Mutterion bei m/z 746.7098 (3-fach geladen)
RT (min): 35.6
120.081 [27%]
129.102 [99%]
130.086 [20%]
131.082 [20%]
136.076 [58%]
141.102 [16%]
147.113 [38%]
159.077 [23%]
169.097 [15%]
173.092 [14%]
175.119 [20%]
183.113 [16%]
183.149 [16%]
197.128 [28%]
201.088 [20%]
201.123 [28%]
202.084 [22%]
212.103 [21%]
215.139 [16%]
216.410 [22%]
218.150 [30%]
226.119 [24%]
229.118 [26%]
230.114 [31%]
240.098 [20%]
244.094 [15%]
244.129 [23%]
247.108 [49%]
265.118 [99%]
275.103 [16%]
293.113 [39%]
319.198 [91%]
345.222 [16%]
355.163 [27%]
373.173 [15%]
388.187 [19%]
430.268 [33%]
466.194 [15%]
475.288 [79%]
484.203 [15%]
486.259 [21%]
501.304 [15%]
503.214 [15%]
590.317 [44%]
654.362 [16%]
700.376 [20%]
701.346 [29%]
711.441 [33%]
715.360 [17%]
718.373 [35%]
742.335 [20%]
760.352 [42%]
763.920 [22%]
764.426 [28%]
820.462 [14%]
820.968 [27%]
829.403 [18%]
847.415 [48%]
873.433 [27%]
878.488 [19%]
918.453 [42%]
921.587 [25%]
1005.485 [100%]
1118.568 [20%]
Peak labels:
- 129.102: y1-H2O
- 130.086: y1-NH3
- 131.082: int. SA-CO
- 136.076: imm Y
- 147.113: y1
- 159.077: int. SA
- 173.092: int. TA
- 197.128: int. LT-H2O
- 201.088: int. AE
- 201.123: y2-NH3
- 212.103: int. TQ-H2O
- 215.139: int. LT
- 218.150: y2
- 229.118: int. LD
- 230.114: int. TQ
- 244.094: int. QD
- 244.129: int. DK
- 265.118: a2
- 275.103: b2-H2O
- 293.113: b2
- 319.198: y3
- 355.163: int. DKE-H2O
- 373.173: int. DKE
- 388.187: b3-H2O
- 475.288: y5
- 486.259: int. LDKE
- 503.214: b4-H2O
- 590.317: y6
- 701.346: y7-NH3
- 718.373: y7
- 760.352: b6-H2O
- 829.403: y8-H2O
- 847.415: y8
- 873.433: b7-H2O
- 918.453: y9
- 1005.485: y10
- 1118.568: y11
Putative peptide: EYLDKELTQISAEQDGVTAK
Reliability: very strong, 99%
PTMs: none
Chemical formula: C96H156N24O37
Share of listed intensity explained: 70%
Bond coverage: 11 of 19
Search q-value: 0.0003
Precursor neutral mass: 2237.108 Da
Order not fixed by the main ion series: E1-Y2, L3-Q9, G16-V17

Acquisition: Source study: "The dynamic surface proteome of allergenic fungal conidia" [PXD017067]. Live conidia washed in ammonium bicarbonate, shaved with trypsin for 5 min, filtered and dried; secreted proteins purified by C4 SPE and digested. Nano-RSLC C18 reversed-phase, Q Exactive Plus/HF, positive mode, Top10 DDA with HCD. Experimental condition: organism: Alternaria alternata; material: resting conidia. Protein cleavage by trypsin.